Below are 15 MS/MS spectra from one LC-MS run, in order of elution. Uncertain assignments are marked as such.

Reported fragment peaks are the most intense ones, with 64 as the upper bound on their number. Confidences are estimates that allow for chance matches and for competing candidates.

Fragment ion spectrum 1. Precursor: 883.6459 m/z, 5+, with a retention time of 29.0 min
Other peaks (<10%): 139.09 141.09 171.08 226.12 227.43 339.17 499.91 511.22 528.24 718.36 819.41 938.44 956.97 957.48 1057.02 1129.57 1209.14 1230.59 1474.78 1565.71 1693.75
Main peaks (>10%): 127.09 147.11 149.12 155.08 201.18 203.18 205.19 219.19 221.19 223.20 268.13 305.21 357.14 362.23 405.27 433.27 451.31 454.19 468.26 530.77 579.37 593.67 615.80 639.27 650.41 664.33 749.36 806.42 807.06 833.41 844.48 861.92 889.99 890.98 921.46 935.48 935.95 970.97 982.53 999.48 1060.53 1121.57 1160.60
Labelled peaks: y1 = 451.31 | y3 = 579.37 | y4 = 650.41 | y7(2+) = 468.26 | y9 = 1121.57 | y13(2+) = 889.99 | y13(3+) = 593.67 | y15(2+) = 982.53 | y19(2+) = 1160.60 | y20(2+) = 1209.14 | y20(3+) = 806.42 | b1 = 362.23 | b2 = 433.27 | b5 = 718.36 | b8 = 1060.53 | b8(2+) = 530.77 | b10 = 1230.59 | b10(2+) = 615.80 | b11(2+) = 664.33 | b13(2+) = 749.36 | b15(2+) = 833.41 | b16(2+) = 861.92 | b18(2+) = 970.97 | b19(2+) = 999.48 | a2 = 405.27 | internal-GP-28 = 127.09 | internal-GP = 155.08 | internal-P(+15.99)G = 171.08 | internal-QP = 226.12 | internal-P(+15.99)GP = 268.13 | internal-P(+15.99)GPA = 339.17 | internal-AP(+15.99)GD = 357.14 | internal-PP(+15.99)GAD = 454.19 | internal-PP(+15.99)GADG = 511.22 | internal-PGAK(+304.21)GE = 844.48
Best match: (+304.21)-GAP(+15.99)GDRGEP(+15.99)GPP(+15.99)GPAGFAGPP(+15.99)GADGQPGAK(+304.21)GEP(+15.99)GDAGAK(+304.21)
Est. probability: 70%
Competing matches: none of these (30%)
Neutral mass: 4413.193 Da

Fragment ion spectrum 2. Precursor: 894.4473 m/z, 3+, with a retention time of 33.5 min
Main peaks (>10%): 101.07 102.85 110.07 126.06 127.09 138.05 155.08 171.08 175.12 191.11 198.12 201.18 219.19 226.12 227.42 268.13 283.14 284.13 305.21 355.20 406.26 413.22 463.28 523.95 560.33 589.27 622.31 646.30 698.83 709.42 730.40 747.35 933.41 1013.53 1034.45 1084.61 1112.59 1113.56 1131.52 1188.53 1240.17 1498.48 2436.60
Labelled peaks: y1 = 175.12 | y5 = 589.27 | y6 = 646.30 | y7 = 747.35 | y9 = 933.41 | y10 = 1034.45 | y11 = 1131.52 | y12 = 1188.53 | b1 = 406.26 | b2 = 463.28 | b3 = 560.33 | b5 = 730.40 | b8 = 1013.53 | b9 = 1112.59 | internal-GPP(+15.99) = 268.13 | internal-GPQ = 283.14 | internal-P(+15.99)GP(+15.99) = 284.13 | Imm-Q = 101.07
Best match: (+304.21)-TGPP(+15.99)GP(+15.99)P(+15.99)GVVGPQGPTGETGPMGER
Est. probability: 40%
Competing matches: none of these (60%)
Neutral mass: 2680.320 Da

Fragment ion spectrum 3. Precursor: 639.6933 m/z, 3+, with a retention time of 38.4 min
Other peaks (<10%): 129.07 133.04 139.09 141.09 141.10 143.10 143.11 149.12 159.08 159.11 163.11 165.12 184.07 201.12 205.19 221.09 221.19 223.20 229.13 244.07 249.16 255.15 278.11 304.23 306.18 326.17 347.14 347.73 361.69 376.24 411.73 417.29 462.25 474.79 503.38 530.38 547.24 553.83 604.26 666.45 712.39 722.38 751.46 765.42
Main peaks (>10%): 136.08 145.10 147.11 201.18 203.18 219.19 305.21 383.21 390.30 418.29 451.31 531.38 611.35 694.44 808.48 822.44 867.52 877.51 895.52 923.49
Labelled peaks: y1 = 451.31 | y2 = 611.35 | y2(2+) = 306.18 | y4 = 765.42 | y4(2+) = 383.21 | y5 = 822.44 | y5(2+) = 411.73 | y6 = 923.49 | y6(2+) = 462.25 | b1 = 418.29 | b2 = 531.38 | b3 = 694.44 | b4 = 751.46 | b5 = 808.48 | b6 = 895.52 | b6-18 = 877.51 | a1 = 390.30 | a2 = 503.38 | a3 = 666.45 | a6 = 867.52 | internal-GA = 129.07 | internal-TG = 159.08 | internal-VT = 201.12 | internal-YG = 221.09 | internal-T(-18.01)C(+57.02) = 244.07 | internal-YGG = 278.11 | Imm-C(cam) = 133.04 | Imm-Y = 136.08 | tag ion = 305.21
Best match: (+304.21)-IIYGGSVTGAT(-18.01)C(+57.02)K(+304.21)
Est. probability: 75%
Competing matches: none of these (25%)
Neutral mass: 1916.058 Da

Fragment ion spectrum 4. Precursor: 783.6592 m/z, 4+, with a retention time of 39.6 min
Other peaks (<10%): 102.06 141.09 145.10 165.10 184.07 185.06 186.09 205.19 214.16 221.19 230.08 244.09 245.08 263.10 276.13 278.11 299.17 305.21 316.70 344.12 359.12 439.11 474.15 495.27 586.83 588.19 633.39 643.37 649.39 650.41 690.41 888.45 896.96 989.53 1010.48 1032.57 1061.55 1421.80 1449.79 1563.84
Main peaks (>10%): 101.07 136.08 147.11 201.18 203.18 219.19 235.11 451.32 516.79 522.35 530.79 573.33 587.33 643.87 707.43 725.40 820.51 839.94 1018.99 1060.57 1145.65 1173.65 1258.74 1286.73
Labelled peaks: y1 = 451.32 | y2 = 522.35 | y3 = 650.41 | y4 = 707.43 | y5 = 820.51 | b3 = 649.39 | b6 = 989.53 | b6(2+) = 495.27 | b7 = 1060.57 | b7(2+) = 530.79 | b8 = 1173.65 | b8(2+) = 587.33 | b9 = 1286.73 | b9(2+) = 643.87 | b10 = 1449.79 | b10(2+) = 725.40 | b11 = 1563.84 | b12(2+) = 839.94 | b13(2+) = 896.96 | b15(2+) = 1018.99 | y3-17 = 633.39 | y4-17 = 690.41 | b15-17(2+) = 1010.48 | a7 = 1032.57 | a8 = 1145.65 | a9 = 1258.74 | a10 = 1421.80 | internal-NA = 186.09 | internal-NN(+0.98) = 230.08 | internal-DF-28 = 235.11 | internal-EN = 244.09 | internal-ED = 245.08 | internal-DF = 263.10 | internal-FQ = 276.13 | internal-YN = 278.11 | internal-NAI = 299.17 | internal-NN(+0.98)N = 344.12 | internal-N(+0.98)NE = 359.12 | internal-N(+0.98)NED = 474.15 | Imm-Q = 101.07 | Imm-E = 102.06 | Imm-Y = 136.08 | tag ion = 305.21
Best match: (+304.21)-TSRPENAIIYNN(+0.98)NEDFQIGQAK(+304.21)
Est. probability: 85%
Competing matches: (+304.21)-TSRPENAIIYN(+0.98)NNEDFQIGQAK(+304.21) (5%); (+304.21)-TSRPENAIIYNNN(+0.98)EDFQIGQAK(+304.21) (5%)
The fragments leave the site open.
Explained intensity: 80%; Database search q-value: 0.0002; Neutral mass: 3130.608 Da

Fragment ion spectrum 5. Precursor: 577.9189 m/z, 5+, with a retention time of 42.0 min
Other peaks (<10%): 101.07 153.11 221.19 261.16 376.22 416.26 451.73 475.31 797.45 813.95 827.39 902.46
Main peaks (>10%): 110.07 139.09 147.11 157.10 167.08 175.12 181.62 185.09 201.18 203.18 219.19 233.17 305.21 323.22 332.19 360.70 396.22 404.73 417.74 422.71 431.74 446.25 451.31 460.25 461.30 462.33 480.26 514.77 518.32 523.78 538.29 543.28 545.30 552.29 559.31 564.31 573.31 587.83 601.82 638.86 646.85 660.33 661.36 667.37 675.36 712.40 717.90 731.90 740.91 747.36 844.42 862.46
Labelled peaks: none made
Best match: unassigned
Neutral mass: 2884.558 Da

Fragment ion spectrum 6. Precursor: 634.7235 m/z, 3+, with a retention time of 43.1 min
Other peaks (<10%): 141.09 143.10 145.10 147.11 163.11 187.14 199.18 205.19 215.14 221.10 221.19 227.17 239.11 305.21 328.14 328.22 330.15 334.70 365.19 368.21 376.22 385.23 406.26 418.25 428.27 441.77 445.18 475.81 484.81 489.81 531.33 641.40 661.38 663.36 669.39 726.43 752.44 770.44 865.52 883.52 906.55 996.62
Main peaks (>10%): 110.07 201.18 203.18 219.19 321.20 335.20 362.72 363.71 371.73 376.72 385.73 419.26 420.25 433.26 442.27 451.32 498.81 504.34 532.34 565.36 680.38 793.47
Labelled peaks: y1 = 451.32 | y2 = 565.36 | y3 = 680.38 | y4 = 793.47 | y5 = 906.55 | b1 = 419.26 | b2 = 532.34 | b3 = 669.39 | b3(2+) = 335.20 | b4 = 770.44 | b4(2+) = 385.73 | b5 = 883.52 | b5(2+) = 442.27 | b6 = 996.62 | b6(2+) = 498.81 | b10(2+) = 726.43 | y3-17 = 663.36 | b4-18 = 752.44 | b4-18(2+) = 376.72 | b5-18 = 865.52 | b5-18(2+) = 433.26 | b6-18(2+) = 489.81 | a2 = 504.34 | a3 = 641.40 | internal-LI-28 = 199.18 | internal-HT-18 = 221.10 | internal-LI = 227.17 | internal-HT = 239.11 | internal-TLI = 328.22 | Imm-H = 110.07 | tag ion = 305.21
Best match: (+304.21)-NLHTLILIN(+0.98)NK(+304.21)
Est. probability: 98%
Explained intensity: 73%; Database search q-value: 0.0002; Neutral mass: 1901.149 Da

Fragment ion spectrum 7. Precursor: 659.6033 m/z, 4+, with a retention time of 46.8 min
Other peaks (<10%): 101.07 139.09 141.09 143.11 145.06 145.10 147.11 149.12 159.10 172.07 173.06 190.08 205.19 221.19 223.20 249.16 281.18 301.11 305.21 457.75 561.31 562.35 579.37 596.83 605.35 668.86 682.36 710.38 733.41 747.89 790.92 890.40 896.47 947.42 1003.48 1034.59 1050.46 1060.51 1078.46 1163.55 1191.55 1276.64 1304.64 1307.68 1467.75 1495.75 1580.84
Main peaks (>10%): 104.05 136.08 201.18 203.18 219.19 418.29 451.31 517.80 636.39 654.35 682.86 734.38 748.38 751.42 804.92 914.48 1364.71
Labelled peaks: y1 = 451.31 | y2 = 579.37 | y3 = 636.39 | y4 = 751.42 | y5 = 914.48 | y5(2+) = 457.75 | b1 = 418.29 | b6 = 1034.59 | b6(2+) = 517.80 | b7(2+) = 561.31 | b8(2+) = 596.83 | b9 = 1307.68 | b9(2+) = 654.35 | b10 = 1364.71 | b10(2+) = 682.86 | b11 = 1495.75 | b11(2+) = 748.38 | b12(2+) = 804.92 | y2-17 = 562.35 | y4-18 = 733.41 | a11 = 1467.75 | internal-DG-28 = 145.06 | internal-DG = 173.06 | internal-N(+0.98)GQ = 301.11 | Imm-Q = 101.07 | Imm-M = 104.05 | Imm-Y = 136.08
Best match: (+304.21)-ITFRPDSADGMLLYN(+0.98)GQK(+304.21)
Est. probability: 99%
Explained intensity: 70%; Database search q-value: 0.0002; Neutral mass: 2634.384 Da

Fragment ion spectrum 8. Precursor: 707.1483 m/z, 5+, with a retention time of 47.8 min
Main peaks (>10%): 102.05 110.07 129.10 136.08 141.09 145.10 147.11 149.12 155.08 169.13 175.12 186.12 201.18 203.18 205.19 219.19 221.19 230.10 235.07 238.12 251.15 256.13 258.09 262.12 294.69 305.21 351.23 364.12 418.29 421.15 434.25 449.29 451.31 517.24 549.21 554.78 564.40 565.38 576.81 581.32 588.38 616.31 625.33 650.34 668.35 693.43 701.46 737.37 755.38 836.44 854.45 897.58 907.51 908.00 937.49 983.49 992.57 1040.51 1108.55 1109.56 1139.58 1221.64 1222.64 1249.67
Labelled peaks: y1 = 451.31 | y2 = 588.38 | y2(2+) = 294.69 | y3 = 701.46 | y3(2+) = 351.23 | y5 = 992.57 | y6(2+) = 576.81 | y7 = 1249.67 | y7(2+) = 625.33 | y12(2+) = 937.49 | b1 = 434.25 | b2 = 581.32 | b3 = 668.35 | b4 = 755.38 | b5 = 854.45 | b6 = 983.49 | b7 = 1040.51 | b8 = 1139.58 | b3-18 = 650.34 | b4-18 = 737.37 | b5-18 = 836.44 | internal-PC(+57.02) = 258.09 | internal-FN = 262.12 | internal-YPC(+57.02) = 421.15 | internal-PC(+57.02)YQ = 549.21 | Imm-E = 102.05 | Imm-H = 110.07 | Imm-Y = 136.08 | tag ion = 305.21
Best match: (+304.21)-EFSSVEGVSMEP(+15.99)GTFNVYPC(+57.02)YQLHK(+304.21) at M+2
Est. probability: 85%
Competing matches: (+304.21)-EFSSVEGVSM(+15.99)EPGTFNVYPC(+57.02)YQLHK(+304.21) at M+2 (10%)
The fragments leave the site open.
Explained intensity: 59%; Neutral mass: 3530.705 Da (M+2 peak)

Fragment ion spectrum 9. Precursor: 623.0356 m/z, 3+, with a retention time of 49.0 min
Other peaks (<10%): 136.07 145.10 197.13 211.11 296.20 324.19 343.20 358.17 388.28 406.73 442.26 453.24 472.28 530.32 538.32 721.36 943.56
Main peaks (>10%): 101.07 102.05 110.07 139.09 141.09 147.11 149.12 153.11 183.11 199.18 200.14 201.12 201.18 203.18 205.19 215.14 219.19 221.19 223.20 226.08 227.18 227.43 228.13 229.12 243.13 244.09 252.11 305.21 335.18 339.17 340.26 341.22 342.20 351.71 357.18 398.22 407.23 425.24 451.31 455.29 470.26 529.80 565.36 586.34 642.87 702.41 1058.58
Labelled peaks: y1 = 451.31 | y2 = 565.36 | y3 = 702.41 | y3(2+) = 351.71 | y5 = 943.56 | y5(2+) = 472.28 | y6 = 1058.58 | y6(2+) = 529.80 | y7(2+) = 586.34 | y8(2+) = 642.87 | b2 = 243.13 | b3 = 357.18 | b4 = 470.26 | y3-17(2+) = 343.20 | y4-17(2+) = 407.23 | b3-18 = 339.17 | b4-17 = 453.24 | a2 = 215.14 | a4 = 442.26 | internal-LL-28 = 199.18 | internal-NL-28 = 200.14 | internal-LD-28 = 201.12 | internal-EN-18 = 226.08 | internal-LL = 227.18 | internal-NL = 228.13 | internal-LD = 229.12 | internal-EN = 244.09 | internal-HN = 252.11 | internal-LLL = 340.26 | internal-NLL = 341.22 | internal-LLD = 342.20 | internal-LLLD = 455.29 | Imm-Q = 101.07 | Imm-E = 102.05 | Imm-H = 110.07 | tag ion = 305.21
Best match: LENLLLLDLQHNK(+304.21)
Est. probability: 99%
Explained intensity: 74%; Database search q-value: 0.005; Neutral mass: 1866.085 Da

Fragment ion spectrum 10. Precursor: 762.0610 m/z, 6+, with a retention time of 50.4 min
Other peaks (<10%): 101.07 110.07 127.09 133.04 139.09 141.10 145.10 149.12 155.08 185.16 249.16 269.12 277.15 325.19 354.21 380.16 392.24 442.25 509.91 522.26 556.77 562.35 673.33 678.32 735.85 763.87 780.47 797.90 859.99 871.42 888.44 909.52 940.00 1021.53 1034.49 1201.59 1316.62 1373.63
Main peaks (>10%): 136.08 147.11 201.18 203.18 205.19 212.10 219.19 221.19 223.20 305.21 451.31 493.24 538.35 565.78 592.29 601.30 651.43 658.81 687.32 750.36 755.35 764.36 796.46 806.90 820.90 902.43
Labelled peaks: y1 = 451.31 | y2 = 538.35 | y3 = 651.43 | y4 = 780.47 | y5 = 909.52 | y9(2+) = 859.99 | y10(2+) = 940.00 | y11(2+) = 1021.53 | b1 = 392.24 | b3 = 562.35 | b5 = 796.46 | b6(2+) = 442.25 | b7(2+) = 522.26 | b8(2+) = 565.78 | b9 = 1201.59 | b9(2+) = 601.30 | b10 = 1316.62 | b10(2+) = 658.81 | b11 = 1373.63 | b11(2+) = 687.32 | b12(2+) = 735.85 | b13(2+) = 764.36 | b14(2+) = 820.90 | b15(2+) = 902.43 | b8-18(2+) = 556.77 | b9-18(2+) = 592.29 | b11-18(2+) = 678.32 | b13-18(2+) = 755.35 | internal-GP-28 = 127.09 | internal-GP = 155.08 | internal-PN = 212.10 | internal-LY-28 = 249.16 | internal-GPN = 269.12 | internal-LY = 277.15 | internal-PNL = 325.19 | internal-C(+57.02)YK(+304.21)D = 871.42 | Imm-Q = 101.07 | Imm-H = 110.07 | Imm-C(cam) = 133.04 | Imm-Y = 136.08
Best match: (+304.21)-SLGPHSC(+57.02)SAN(+0.98)GPGLYLVQGPNLYC(+57.02)YK(+304.21)DVEELSK(+304.21) at M+1
Est. probability: 90%
Explained intensity: 72%; Neutral mass: 4566.322 Da (M+1 peak)

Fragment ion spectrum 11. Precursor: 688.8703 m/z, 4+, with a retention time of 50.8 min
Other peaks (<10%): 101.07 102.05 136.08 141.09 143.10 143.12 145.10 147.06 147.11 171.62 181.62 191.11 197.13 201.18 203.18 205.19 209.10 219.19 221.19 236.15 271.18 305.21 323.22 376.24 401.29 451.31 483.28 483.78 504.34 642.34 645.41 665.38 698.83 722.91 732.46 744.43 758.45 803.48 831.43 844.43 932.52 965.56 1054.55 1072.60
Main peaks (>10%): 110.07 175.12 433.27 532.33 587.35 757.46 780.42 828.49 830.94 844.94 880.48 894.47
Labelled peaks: none made
Best match: no confident match
Neutral mass: 2751.452 Da

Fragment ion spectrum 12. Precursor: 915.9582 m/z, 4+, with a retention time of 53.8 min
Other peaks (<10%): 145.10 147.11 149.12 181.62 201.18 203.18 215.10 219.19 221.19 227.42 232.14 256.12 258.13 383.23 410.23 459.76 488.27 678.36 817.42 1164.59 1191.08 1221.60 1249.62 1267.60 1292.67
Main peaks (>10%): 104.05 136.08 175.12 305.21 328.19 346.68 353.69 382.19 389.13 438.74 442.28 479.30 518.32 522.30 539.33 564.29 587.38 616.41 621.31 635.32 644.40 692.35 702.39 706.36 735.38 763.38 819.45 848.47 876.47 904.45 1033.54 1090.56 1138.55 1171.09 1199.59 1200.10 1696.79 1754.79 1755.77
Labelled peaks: y1 = 175.12 | y2 = 232.14 | y4 = 442.28 | y5 = 539.33 | y6 = 702.39 | y7 = 817.42 | y8 = 904.45 | y10 = 1138.55 | y11 = 1267.60 | y15 = 1754.79 | y18(2+) = 1171.09 | b3 = 621.31 | b4 = 692.35 | b5 = 763.38 | b6 = 876.47 | b8 = 1090.56 | b9 = 1221.60 | y5-17 = 522.30 | a6 = 848.47 | internal-VD = 215.10 | internal-IVD = 328.19 | internal-PMC(+57.02) = 389.13 | internal-PGK(+304.21) = 587.38 | Imm-M = 104.05 | Imm-Y = 136.08
Best match: (+304.21)-SGD(+57.02)AAIVDMVPGK(+304.21)PMC(+57.02)VESFSDYPPLGR
Est. probability: 50%
Competing matches: (+304.21)-SGDAAIVD(+57.02)MVPGK(+304.21)PMC(+57.02)VESFSDYPPLGR (5%); (+304.21)-SGDAAIVDM(+57.02)VPGK(+304.21)PMC(+57.02)VESFSDYPPLGR (5%); (+304.21)-SGDAAIVDMVPGK(+304.21)PM(+57.02)C(+57.02)VESFSDYPPLGR (5%); none of these (35%)
The fragments leave the site open.
Neutral mass: 3659.804 Da

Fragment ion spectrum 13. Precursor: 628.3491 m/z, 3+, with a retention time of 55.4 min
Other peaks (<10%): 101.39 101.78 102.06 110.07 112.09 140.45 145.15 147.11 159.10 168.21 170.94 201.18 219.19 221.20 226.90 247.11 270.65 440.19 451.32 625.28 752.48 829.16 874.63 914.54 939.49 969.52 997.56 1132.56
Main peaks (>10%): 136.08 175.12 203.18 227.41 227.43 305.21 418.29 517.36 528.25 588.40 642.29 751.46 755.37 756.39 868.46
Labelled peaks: y1 = 175.12 | y5 = 528.25 | y6 = 642.29 | y7 = 755.37 | y8 = 868.46 | y9 = 969.52 | y10 = 1132.56 | b1 = 418.29 | b2 = 517.36 | b3 = 588.40 | b4 = 751.46 | b5 = 914.54 | y4-17 = 440.19 | y6-17 = 625.28 | b6-18 = 997.56 | Imm-R-17 = 112.09 | Imm-Y = 136.08 | tag ion = 305.21
Best match: (+304.21)-LVAYYTLINAN(-17.03)GQR
Est. probability: 40%
Competing matches: (+304.21)-LVAYYTLINANGQ(-17.03)R (35%); none of these (25%)
The fragments leave the site open.
Neutral mass: 1882.025 Da

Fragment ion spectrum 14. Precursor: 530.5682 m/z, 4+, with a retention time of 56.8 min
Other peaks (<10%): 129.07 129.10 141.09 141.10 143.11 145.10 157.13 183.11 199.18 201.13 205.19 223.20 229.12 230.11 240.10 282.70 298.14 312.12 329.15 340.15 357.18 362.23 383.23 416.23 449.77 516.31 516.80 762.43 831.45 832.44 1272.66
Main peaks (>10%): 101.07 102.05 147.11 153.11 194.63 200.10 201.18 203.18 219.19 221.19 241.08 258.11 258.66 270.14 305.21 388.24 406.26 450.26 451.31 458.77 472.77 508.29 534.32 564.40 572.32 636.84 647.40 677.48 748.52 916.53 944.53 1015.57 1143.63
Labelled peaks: y1 = 451.31 | y2 = 564.40 | y2(2+) = 282.70 | y3 = 677.48 | y4 = 748.52 | b1 = 406.26 | b2 = 534.32 | b3 = 647.40 | b4 = 762.43 | b5 = 831.45 | b6 = 944.53 | b7 = 1015.57 | b8 = 1143.63 | b9 = 1272.66 | b2-18 = 516.31 | a6 = 916.53 | internal-LDS(-18.01) = 298.14 | internal-AQE = 329.15 | internal-QLD = 357.18 | Imm-Q = 101.07 | Imm-E = 102.05 | tag ion = 305.21
Best match: (+304.21)-TQLDS(-18.01)LAQEVALLK(+304.21)
Est. probability: 85%
Competing matches: (+304.21)-TQLD(-18.01)SLAQEVALLK(+304.21) (5%)
The fragments leave the site open.
Explained intensity: 46%; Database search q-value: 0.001; Neutral mass: 2118.244 Da

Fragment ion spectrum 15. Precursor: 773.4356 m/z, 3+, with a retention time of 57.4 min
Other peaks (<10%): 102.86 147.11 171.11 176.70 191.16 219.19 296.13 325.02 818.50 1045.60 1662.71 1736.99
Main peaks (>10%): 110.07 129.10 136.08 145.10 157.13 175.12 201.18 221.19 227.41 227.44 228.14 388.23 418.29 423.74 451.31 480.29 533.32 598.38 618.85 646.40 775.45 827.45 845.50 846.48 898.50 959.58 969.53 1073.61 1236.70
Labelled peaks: y1 = 451.31 | y2 = 598.38 | y5 = 827.45 | y6 = 898.50 | y7 = 969.53 | b1 = 418.29 | b2 = 533.32 | b3 = 646.40 | b4 = 775.45 | b5 = 846.48 | b6 = 959.58 | b7 = 1073.61 | b8 = 1236.70 | Imm-Y = 136.08
Best match: (+304.21)-LN(+0.98)LEAINYLAAGGDFK(+304.21)
Est. probability: 99%
Explained intensity: 61%; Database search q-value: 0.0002; Neutral mass: 2317.285 Da

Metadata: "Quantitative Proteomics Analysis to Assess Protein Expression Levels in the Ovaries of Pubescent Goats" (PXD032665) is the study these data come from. Source organism: Capra hircus. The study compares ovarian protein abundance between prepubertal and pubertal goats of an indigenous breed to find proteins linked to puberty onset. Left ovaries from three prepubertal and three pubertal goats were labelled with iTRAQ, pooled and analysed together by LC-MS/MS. Recorded for this sample: strain: Anhui white goat; material: ovary; itraq mix: prepubertal and pubertal ovaries. Digested with trypsin. Measured on Q Exactive HF.